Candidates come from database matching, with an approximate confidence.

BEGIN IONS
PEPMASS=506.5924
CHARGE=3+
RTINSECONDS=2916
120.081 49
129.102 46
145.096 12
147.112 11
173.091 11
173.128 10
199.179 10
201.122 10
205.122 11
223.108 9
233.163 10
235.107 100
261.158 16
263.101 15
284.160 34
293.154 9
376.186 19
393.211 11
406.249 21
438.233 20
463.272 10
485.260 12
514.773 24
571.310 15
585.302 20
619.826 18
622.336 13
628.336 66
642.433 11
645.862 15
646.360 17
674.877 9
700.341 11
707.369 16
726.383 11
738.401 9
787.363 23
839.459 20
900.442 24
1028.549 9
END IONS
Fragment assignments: 147.112: y1, 438.233: y4, 585.302: y5, 293.154: y5^2+, 787.363: y7, 900.442: y8, 1028.549: y9, 514.773: y9^2+, 571.310: y10^2+, 628.336: y11^2+, 263.101: b2, 129.102: y1-H2O, 619.826: y11-NH3^2+, 235.107: a2, 173.128: int(LS-CO), 201.122: int(LS), 120.081: Imm-F
Peptide: DFNIKLSDFGFSK [99%]
Mods: none | Share of listed intensity explained: 59% | Backbone bonds with an ion: 8 of 12 | Precursor neutral mass: 1516.755 Da

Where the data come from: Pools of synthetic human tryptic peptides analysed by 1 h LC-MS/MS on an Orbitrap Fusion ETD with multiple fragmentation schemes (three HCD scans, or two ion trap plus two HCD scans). Conditions of this sample: run type: standard. Frag. method: HCD. Origin: chemical peptide synthesis.